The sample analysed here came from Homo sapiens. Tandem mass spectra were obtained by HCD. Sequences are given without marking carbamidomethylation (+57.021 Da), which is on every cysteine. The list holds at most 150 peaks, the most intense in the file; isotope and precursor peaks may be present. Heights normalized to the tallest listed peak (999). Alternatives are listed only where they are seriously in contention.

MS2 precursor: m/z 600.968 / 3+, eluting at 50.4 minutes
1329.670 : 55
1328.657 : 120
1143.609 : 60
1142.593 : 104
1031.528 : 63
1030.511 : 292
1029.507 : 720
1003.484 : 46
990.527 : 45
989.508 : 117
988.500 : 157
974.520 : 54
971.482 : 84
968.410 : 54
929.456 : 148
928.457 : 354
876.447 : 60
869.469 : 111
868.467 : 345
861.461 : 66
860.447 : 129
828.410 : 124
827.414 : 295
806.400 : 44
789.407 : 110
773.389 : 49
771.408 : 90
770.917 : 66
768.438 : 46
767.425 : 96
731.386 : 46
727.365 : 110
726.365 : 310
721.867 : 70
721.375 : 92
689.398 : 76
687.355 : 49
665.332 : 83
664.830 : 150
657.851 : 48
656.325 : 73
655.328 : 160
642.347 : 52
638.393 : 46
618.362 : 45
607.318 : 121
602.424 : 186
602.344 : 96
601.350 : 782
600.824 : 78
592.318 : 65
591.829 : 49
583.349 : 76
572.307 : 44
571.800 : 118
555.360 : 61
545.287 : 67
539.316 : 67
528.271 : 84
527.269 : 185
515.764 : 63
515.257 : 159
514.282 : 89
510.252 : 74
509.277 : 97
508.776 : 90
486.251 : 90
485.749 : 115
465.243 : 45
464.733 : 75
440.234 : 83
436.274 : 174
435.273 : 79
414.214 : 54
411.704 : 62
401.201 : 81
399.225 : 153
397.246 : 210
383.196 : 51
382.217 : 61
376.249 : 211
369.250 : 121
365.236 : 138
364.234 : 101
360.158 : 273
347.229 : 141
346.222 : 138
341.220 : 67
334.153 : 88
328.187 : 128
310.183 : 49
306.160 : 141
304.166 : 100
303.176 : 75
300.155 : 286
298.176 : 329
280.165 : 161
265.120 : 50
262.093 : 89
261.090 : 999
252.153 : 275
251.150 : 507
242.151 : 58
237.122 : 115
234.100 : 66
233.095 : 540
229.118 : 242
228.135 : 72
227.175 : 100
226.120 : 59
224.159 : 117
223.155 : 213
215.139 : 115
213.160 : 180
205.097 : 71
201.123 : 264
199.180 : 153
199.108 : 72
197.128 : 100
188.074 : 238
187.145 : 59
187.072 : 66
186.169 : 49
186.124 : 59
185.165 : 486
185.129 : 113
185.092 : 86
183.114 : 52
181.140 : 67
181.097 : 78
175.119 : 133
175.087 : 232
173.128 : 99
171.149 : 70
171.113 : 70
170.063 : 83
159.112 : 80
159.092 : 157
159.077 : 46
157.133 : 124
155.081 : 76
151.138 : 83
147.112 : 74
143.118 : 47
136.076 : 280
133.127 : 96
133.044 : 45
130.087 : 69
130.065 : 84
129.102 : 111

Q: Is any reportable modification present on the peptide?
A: Modifications to report: none.

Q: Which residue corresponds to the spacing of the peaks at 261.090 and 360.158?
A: The match is valine (V): gap 99.068, residue mass 99.068.

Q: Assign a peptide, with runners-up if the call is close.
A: MEVIDAITTTAQSHQR [99%]

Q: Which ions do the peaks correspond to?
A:
b2+: 261.090
y9+: 1029.507
a2+: 233.095
y8+: 928.457
y6+: 726.365
y7+: 827.414
y9+ isotope: 1030.511
internal IDA: 300.155
b3+: 360.158
y4+: 527.269
y5+: 655.328
y9++: 515.257
internal VIDA: 399.225
y12++: 664.830
y8+ isotope: 929.456
y1+: 175.119
internal VID: 328.187
y7+ isotope: 828.410
y11++: 607.318
y12+: 1328.657
y10++: 571.800
y6+ isotope: 727.365
y10+: 1142.593
y13++: 721.375
b2+ isotope: 262.093
y4+ isotope: 528.271
y3+: 440.234
y12++ isotope: 665.332
internal DAIT: 401.201
y2+: 303.176
y8++: 464.733
a2+ isotope: 234.100
y12+ isotope: 1329.670
y7++: 414.214

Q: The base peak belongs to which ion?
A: The annotation at m/z 261.090 is b2+, which stands for the first 2 residues (ME), charge 1+.

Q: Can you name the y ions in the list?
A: y1, y2, y3, y4, y5, y6, y7, y8, y9, y10, y11, y12 and y13.